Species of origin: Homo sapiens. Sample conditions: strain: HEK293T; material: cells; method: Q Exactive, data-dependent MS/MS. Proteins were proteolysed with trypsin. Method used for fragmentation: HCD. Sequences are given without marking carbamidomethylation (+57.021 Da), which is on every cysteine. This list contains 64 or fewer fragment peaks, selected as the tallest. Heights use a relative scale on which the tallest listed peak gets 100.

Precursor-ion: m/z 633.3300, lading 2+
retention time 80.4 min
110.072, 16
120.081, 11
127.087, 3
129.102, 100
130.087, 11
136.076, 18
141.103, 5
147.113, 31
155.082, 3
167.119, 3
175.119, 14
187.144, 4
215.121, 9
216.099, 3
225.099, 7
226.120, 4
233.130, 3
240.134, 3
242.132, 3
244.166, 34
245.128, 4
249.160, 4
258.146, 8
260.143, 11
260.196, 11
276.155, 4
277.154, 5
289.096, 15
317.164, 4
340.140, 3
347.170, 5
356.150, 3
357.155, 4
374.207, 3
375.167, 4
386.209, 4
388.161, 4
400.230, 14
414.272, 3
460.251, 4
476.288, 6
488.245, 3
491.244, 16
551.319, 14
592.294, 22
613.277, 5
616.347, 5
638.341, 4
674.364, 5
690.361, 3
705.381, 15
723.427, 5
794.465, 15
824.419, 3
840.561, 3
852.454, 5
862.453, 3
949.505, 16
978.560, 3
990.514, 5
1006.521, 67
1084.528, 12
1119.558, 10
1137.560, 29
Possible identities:
1) KMGPFLTSQEK - high
Elemental formula: C56H92N14O17S
Share of listed intensity explained: 58%
Protein's organism: Homo sapiens
Order not fixed by the main ion series: none
Fragment matches:
110.072, 16 (unknown)
120.081, 11 (imm F)
127.087, 3 (GP-CO internal)
129.102, 100 (y1-H2O)
130.087, 11 (y1-NH3)
136.076, 18 (unknown)
141.103, 5 (unknown)
147.113, 31 (y1)
155.082, 3 (GP internal)
167.119, 3 (unknown)
175.119, 14 (unknown)
187.144, 4 (unknown)
215.121, 9 (unknown)
216.099, 3 (SQ internal)
225.099, 7 (unknown)
226.120, 4 (unknown)
233.130, 3 (unknown)
240.134, 3 (unknown)
242.132, 3 (b2-H2O)
244.166, 34 (unknown)
245.128, 4 (PF internal)
249.160, 4 (unknown)
258.146, 8 (y2-H2O)
260.143, 11 (b2)
260.196, 11 (unknown)
276.155, 4 (y2)
277.154, 5 (unknown)
289.096, 15 (unknown)
317.164, 4 (b3)
340.140, 3 (unknown)
347.170, 5 (unknown)
356.150, 3 (unknown)
357.155, 4 (unknown)
374.207, 3 (unknown)
375.167, 4 (unknown)
386.209, 4 (y3-H2O)
388.161, 4 (unknown)
400.230, 14 (unknown)
414.272, 3 (unknown)
460.251, 4 (unknown)
476.288, 6 (unknown)
488.245, 3 (unknown)
491.244, 16 (y4)
551.319, 14 (unknown)
592.294, 22 (y5)
613.277, 5 (unknown)
616.347, 5 (unknown)
638.341, 4 (unknown)
674.364, 5 (b6)
690.361, 3 (unknown)
705.381, 15 (y6)
723.427, 5 (unknown)
794.465, 15 (unknown)
824.419, 3 (unknown)
840.561, 3 (unknown)
852.454, 5 (y7)
862.453, 3 (b8)
949.505, 16 (y8)
978.560, 3 (unknown)
990.514, 5 (b9)
1006.521, 67 (y9)
1084.528, 12 (unknown)
1119.558, 10 (b10)
1137.560, 29 (y10)